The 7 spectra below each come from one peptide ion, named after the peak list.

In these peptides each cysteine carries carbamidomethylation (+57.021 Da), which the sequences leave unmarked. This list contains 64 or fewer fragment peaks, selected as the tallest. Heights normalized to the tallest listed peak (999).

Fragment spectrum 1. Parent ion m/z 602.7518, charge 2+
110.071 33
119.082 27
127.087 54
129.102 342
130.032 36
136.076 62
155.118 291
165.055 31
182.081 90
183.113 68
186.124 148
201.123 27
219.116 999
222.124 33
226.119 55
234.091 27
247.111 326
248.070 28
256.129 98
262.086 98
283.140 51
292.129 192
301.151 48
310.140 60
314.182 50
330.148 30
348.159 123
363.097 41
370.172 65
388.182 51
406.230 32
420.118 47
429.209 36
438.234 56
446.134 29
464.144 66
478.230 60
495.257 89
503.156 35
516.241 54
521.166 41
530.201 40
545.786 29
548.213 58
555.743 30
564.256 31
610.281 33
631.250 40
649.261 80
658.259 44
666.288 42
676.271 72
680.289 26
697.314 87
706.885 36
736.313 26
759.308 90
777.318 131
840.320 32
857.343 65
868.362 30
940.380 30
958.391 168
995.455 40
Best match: M[Oxidation]VTCSDGKQY - firm
Mass error: -0.8 ppm | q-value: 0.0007 | From protein: LDL receptor repeat-containing protein egg-1 (egg-1, Q09967) | Protein's organism: Caenorhabditis elegans
Interpreted peaks:
110.071 33 ?
119.082 27 ?
127.087 54 ?
129.102 342 ?
130.032 36 ?
136.076 62 imm(Y)
155.118 291 ?
165.055 31 ?
182.081 90 y1
183.113 68 b2-CH4SO
186.124 148 int(GK)
201.123 27 int(VT)
219.116 999 a2
222.124 33 ?
226.119 55 ?
234.091 27 int(TC-CO)
247.111 326 b2
248.070 28 int(CS)
256.129 98 ?
262.086 98 int(TC)
283.140 51 ?
292.129 192 y2-H2O
301.151 48 int(DGK)
310.140 60 y2
314.182 50 int(GKQ)
330.148 30 b3-H2O
348.159 123 b3
363.097 41 int(CSD)
370.172 65 ?
388.182 51 int(SDGK)
406.230 32 ?
420.118 47 int(CSDG)
429.209 36 int(DGKQ)
438.234 56 y3
446.134 29 ?
464.144 66 int(TCSD)
478.230 60 y4-NH3
495.257 89 y4
503.156 35 ?
516.241 54 ?
521.166 41 ?
530.201 40 ?
545.786 29 ?
548.213 58 ?
555.743 30 ?
564.256 31 ?
610.281 33 y5
631.250 40 ?
649.261 80 ?
658.259 44 ?
666.288 42 ?
676.271 72 ?
680.289 26 y6-NH3
697.314 87 y6
706.885 36 ?
736.313 26 ?
759.308 90 ?
777.318 131 ?
840.320 32 y7-NH3
857.343 65 y7
868.362 30 ?
940.380 30 y8-H2O
958.391 168 y8
995.455 40 ?

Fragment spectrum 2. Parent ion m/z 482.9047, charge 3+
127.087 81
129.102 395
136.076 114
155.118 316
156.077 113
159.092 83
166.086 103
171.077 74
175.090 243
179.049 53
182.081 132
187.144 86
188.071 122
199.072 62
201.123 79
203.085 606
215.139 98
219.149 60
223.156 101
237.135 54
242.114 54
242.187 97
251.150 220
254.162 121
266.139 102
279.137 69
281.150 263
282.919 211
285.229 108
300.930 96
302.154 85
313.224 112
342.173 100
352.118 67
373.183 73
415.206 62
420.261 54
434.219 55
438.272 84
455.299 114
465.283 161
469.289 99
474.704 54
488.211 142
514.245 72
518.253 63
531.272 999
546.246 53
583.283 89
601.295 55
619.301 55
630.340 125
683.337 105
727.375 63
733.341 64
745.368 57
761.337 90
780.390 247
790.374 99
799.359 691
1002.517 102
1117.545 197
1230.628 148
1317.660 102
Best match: ESLDRTDVPRVC - firm
Mass error: -0.7 ppm | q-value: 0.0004 | From protein: Importin N-terminal domain-containing protein (imb-3, Q9N5V3) | Protein's organism: Caenorhabditis elegans
Interpreted peaks:
127.087 81 ?
129.102 395 ?
136.076 114 ?
155.118 316 ?
156.077 113 ?
159.092 83 ?
166.086 103 ?
171.077 74 ?
175.090 243 ?
179.049 53 y1
182.081 132 ?
187.144 86 ?
188.071 122 ?
199.072 62 b2-H2O
201.123 79 ?
203.085 606 ?
215.139 98 ?
219.149 60 ?
223.156 101 ?
237.135 54 ?
242.114 54 ?
242.187 97 ?
251.150 220 ?
254.162 121 ?
266.139 102 y4^2
279.137 69 ?
281.150 263 ?
282.919 211 ?
285.229 108 ?
300.930 96 ?
302.154 85 ?
313.224 112 ?
342.173 100 ?
352.118 67 ?
373.183 73 y6^2
415.206 62 ?
420.261 54 ?
434.219 55 y3
438.272 84 ?
455.299 114 ?
465.283 161 ?
469.289 99 ?
474.704 54 ?
488.211 142 int(DRTD)
514.245 72 y4-NH3
518.253 63 ?
531.272 999 y4
546.246 53 ?
583.283 89 b5-H2O
601.295 55 b5
619.301 55 ?
630.340 125 y5
683.337 105 ?
727.375 63 ?
733.341 64 ?
745.368 57 y6
761.337 90 ?
780.390 247 ?
790.374 99 ?
799.359 691 b7-H2O
1002.517 102 y8
1117.545 197 y9
1230.628 148 y10
1317.660 102 y11

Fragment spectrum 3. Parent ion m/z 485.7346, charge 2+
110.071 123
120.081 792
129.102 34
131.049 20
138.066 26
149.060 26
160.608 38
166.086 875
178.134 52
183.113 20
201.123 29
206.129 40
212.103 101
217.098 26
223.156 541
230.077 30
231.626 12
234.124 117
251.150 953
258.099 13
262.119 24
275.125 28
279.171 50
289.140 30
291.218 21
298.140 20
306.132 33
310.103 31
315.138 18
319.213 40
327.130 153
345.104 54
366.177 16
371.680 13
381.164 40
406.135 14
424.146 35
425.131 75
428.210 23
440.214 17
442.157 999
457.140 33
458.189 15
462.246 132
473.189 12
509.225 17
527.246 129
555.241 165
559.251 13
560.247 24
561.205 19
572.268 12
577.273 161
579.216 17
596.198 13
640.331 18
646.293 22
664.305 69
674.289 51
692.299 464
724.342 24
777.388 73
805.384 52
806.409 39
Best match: HLPNDDLF - firm
Mass error: -1.0 ppm | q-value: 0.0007 | From protein: Probable citrate synthase, mitochondrial (cts-1, P34575) | Protein's organism: Caenorhabditis elegans
Interpreted peaks:
110.071 123 imm(H)
120.081 792 imm(F)
129.102 34 ?
131.049 20 ?
138.066 26 ?
149.060 26 ?
160.608 38 ?
166.086 875 y1
178.134 52 ?
183.113 20 ?
201.123 29 ?
206.129 40 ?
212.103 101 int(PN)
217.098 26 ?
223.156 541 a2
230.077 30 int(ND)
231.626 12 b4^2
234.124 117 ?
251.150 953 b2
258.099 13 ?
262.119 24 ?
275.125 28 ?
279.171 50 y2
289.140 30 b5^2
291.218 21 ?
298.140 20 ?
306.132 33 ?
310.103 31 ?
315.138 18 ?
319.213 40 ?
327.130 153 int(PND)
345.104 54 int(NDD)
366.177 16 ?
371.680 13 ?
381.164 40 ?
406.135 14 ?
424.146 35 ?
425.131 75 ?
428.210 23 ?
440.214 17 int(LPND)
442.157 999 int(PNDD)
457.140 33 ?
458.189 15 int(NDDL)
462.246 132 b4
473.189 12 ?
509.225 17 y4
527.246 129 ?
555.241 165 int(PNDDL)
559.251 13 ?
560.247 24 b5-NH3
561.205 19 ?
572.268 12 ?
577.273 161 b5
579.216 17 ?
596.198 13 ?
640.331 18 ?
646.293 22 ?
664.305 69 a6
674.289 51 b6-H2O
692.299 464 b6
724.342 24 ?
777.388 73 a7
805.384 52 b7
806.409 39 ?

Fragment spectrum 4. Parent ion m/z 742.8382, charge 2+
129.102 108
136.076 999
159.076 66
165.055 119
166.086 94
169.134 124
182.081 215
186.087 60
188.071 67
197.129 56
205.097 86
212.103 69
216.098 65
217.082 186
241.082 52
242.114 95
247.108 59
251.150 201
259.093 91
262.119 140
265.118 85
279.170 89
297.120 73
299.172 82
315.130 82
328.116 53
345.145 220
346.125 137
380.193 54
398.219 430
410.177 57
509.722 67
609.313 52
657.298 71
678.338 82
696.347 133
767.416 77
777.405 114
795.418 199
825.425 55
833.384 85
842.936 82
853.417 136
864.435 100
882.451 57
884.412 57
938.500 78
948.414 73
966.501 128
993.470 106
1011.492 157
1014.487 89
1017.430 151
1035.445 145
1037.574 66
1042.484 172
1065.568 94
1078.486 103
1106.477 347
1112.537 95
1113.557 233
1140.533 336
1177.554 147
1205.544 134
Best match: LHFPNSVSEEYY - firm
Mass error: -0.1 ppm | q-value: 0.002 | From protein: RNA (guanine-9-)-methyltransferase domain-containing protein 1 (trmt-10c.1, Q9BI62) | Protein's organism: Caenorhabditis elegans
Interpreted peaks:
129.102 108 ?
136.076 999 imm(Y)
159.076 66 ?
165.055 119 ?
166.086 94 ?
169.134 124 ?
182.081 215 y1
186.087 60 ?
188.071 67 ?
197.129 56 ?
205.097 86 ?
212.103 69 int(PN)
216.098 65 ?
217.082 186 int(SE)
241.082 52 int(EE-H2O)
242.114 95 ?
247.108 59 ?
251.150 201 b2
259.093 91 int(EE)
262.119 140 ?
265.118 85 ?
279.170 89 ?
297.120 73 ?
299.172 82 ?
315.130 82 ?
328.116 53 int(SEE-H2O)
345.145 220 y2
346.125 137 int(SEE)
380.193 54 ?
398.219 430 b3
410.177 57 ?
509.722 67 ?
609.313 52 b5
657.298 71 ?
678.338 82 b6-H2O
696.347 133 b6
767.416 77 a7
777.405 114 b7-H2O
795.418 199 b7
825.425 55 ?
833.384 85 ?
842.936 82 ?
853.417 136 ?
864.435 100 b8-H2O
882.451 57 b8
884.412 57 ?
938.500 78 ?
948.414 73 ?
966.501 128 ?
993.470 106 ?
1011.492 157 b9
1014.487 89 ?
1017.430 151 ?
1035.445 145 ?
1037.574 66 ?
1042.484 172 ?
1065.568 94 ?
1078.486 103 ?
1106.477 347 ?
1112.537 95 a10
1113.557 233 ?
1140.533 336 b10
1177.554 147 ?
1205.544 134 ?

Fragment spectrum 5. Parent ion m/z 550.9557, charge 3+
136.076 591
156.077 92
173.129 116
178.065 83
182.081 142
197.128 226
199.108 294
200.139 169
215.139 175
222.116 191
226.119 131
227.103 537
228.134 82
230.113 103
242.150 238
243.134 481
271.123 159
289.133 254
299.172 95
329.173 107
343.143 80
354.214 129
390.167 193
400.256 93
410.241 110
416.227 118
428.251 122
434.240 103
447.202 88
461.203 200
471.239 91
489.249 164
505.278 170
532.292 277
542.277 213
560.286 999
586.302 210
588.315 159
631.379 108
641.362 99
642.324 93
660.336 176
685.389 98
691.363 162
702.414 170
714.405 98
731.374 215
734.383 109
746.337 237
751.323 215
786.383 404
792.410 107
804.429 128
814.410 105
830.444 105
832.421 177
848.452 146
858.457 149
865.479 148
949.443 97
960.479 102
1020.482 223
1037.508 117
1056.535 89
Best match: CKSLAPEYAKAATQL - firm
Mass error: +0.3 ppm | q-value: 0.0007 | From protein: Protein disulfide-isomerase 2 (pdi-2, Q17770) | Protein's organism: Caenorhabditis elegans
Interpreted peaks:
136.076 591 imm(Y)
156.077 92 ?
173.129 116 ?
178.065 83 ?
182.081 142 ?
197.128 226 ?
199.108 294 ?
200.139 169 ?
215.139 175 ?
222.116 191 ?
226.119 131 ?
227.103 537 ?
228.134 82 ?
230.113 103 ?
242.150 238 y2-H2O
243.134 481 y2-NH3
271.123 159 b2-H2O
289.133 254 b2
299.172 95 ?
329.173 107 b6^2
343.143 80 ?
354.214 129 ?
390.167 193 int(PEY)
400.256 93 int(KSLA)
410.241 110 ?
416.227 118 ?
428.251 122 ?
434.240 103 int(YAKA)
447.202 88 ?
461.203 200 int(APEY)
471.239 91 b4-H2O
489.249 164 b4
505.278 170 ?
532.292 277 a5
542.277 213 b5-H2O
560.286 999 b5
586.302 210 ?
588.315 159 ?
631.379 108 y6
641.362 99 ?
642.324 93 ?
660.336 176 int(PEYAKA)
685.389 98 y7-NH3
691.363 162 ?
702.414 170 y7
714.405 98 ?
731.374 215 ?
734.383 109 ?
746.337 237 ?
751.323 215 ?
786.383 404 b7
792.410 107 ?
804.429 128 ?
814.410 105 ?
830.444 105 ?
832.421 177 ?
848.452 146 y8-NH3
858.457 149 ?
865.479 148 y8
949.443 97 b8
960.479 102 ?
1020.482 223 b9
1037.508 117 ?
1056.535 89 ?

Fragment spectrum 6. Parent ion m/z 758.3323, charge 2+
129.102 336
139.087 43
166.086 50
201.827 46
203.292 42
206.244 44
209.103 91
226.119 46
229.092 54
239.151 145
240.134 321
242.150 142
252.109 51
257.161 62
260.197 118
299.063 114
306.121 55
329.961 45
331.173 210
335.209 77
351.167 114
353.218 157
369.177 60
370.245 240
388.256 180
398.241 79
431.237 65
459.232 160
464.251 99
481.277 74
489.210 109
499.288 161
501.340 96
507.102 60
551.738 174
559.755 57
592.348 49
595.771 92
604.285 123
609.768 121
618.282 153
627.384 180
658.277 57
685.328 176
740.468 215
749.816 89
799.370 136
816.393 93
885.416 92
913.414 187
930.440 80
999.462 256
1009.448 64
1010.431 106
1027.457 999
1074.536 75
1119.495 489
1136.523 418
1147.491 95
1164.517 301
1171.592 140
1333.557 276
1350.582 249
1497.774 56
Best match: SSRQPENNNHADF - firm
Mass error: +0.1 ppm | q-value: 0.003 | From protein: IgGFc-binding protein-like (CELE_T01D3.6, G5EDT4) | Protein's organism: Caenorhabditis elegans
Interpreted peaks:
129.102 336 ?
139.087 43 ?
166.086 50 y1
201.827 46 ?
203.292 42 ?
206.244 44 ?
209.103 91 ?
226.119 46 ?
229.092 54 ?
239.151 145 ?
240.134 321 ?
242.150 142 ?
252.109 51 ?
257.161 62 ?
260.197 118 ?
299.063 114 ?
306.121 55 ?
329.961 45 ?
331.173 210 b3
335.209 77 ?
351.167 114 ?
353.218 157 ?
369.177 60 ?
370.245 240 ?
388.256 180 ?
398.241 79 ?
431.237 65 a4
459.232 160 b4
464.251 99 ?
481.277 74 ?
489.210 109 y4
499.288 161 ?
501.340 96 ?
507.102 60 ?
551.738 174 ?
559.755 57 ?
592.348 49 ?
595.771 92 ?
604.285 123 ?
609.768 121 b11-NH3^2
618.282 153 b11^2
627.384 180 ?
658.277 57 ?
685.328 176 b6
740.468 215 ?
749.816 89 precursor-NH3^2
799.370 136 b7
816.393 93 ?
885.416 92 a8
913.414 187 b8
930.440 80 ?
999.462 256 a9
1009.448 64 b9-H2O
1010.431 106 b9-NH3
1027.457 999 b9
1074.536 75 ?
1119.495 489 ?
1136.523 418 a10
1147.491 95 b10-NH3
1164.517 301 b10
1171.592 140 ?
1333.557 276 b12-NH3
1350.582 249 b12
1497.774 56 ?

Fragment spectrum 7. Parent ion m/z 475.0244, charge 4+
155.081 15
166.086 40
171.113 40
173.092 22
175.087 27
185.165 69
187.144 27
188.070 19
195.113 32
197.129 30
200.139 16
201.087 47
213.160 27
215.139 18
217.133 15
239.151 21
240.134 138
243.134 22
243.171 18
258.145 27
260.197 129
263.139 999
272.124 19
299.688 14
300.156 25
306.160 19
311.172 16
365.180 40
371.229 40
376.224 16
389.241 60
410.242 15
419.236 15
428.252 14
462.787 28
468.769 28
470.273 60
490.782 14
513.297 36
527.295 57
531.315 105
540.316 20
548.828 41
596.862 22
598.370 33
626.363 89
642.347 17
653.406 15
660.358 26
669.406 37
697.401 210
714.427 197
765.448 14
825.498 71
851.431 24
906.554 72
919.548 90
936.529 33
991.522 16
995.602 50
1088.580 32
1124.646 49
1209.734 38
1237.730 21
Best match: VRVDGVAKVAELEAAEKL - firm
Mass error: +0.2 ppm | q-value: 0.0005 | From protein: T-complex protein 1 subunit beta (cct-2, P47207) | Protein's organism: Caenorhabditis elegans
Interpreted peaks:
155.081 15 ?
166.086 40 ?
171.113 40 ?
173.092 22 ?
175.087 27 ?
185.165 69 ?
187.144 27 ?
188.070 19 ?
195.113 32 ?
197.129 30 ?
200.139 16 ?
201.087 47 ?
213.160 27 ?
215.139 18 ?
217.133 15 ?
239.151 21 b2-NH3
240.134 138 ?
243.134 22 ?
243.171 18 y2-NH3
258.145 27 ?
260.197 129 y2
263.139 999 ?
272.124 19 int(VDG)
299.688 14 ?
300.156 25 int(VAE)
306.160 19 ?
311.172 16 ?
365.180 40 ?
371.229 40 y3-H2O
376.224 16 ?
389.241 60 y3
410.242 15 ?
419.236 15 ?
428.252 14 int(KVAE)
462.787 28 b9^2
468.769 28 ?
470.273 60 b4
490.782 14 ?
513.297 36 ?
527.295 57 b5
531.315 105 y5
540.316 20 ?
548.828 41 ?
596.862 22 ?
598.370 33 a6
626.363 89 b6
642.347 17 y6-H2O
653.406 15 ?
660.358 26 y6
669.406 37 a7
697.401 210 b7
714.427 197 ?
765.448 14 ?
825.498 71 b8
851.431 24 ?
906.554 72 b9-H2O
919.548 90 ?
936.529 33 ?
991.522 16 ?
995.602 50 b10
1088.580 32 ?
1124.646 49 b11
1209.734 38 a12
1237.730 21 b12

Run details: The sample material stems from Caenorhabditis elegans. Enzymatic digestion was performed using chymotrypsin.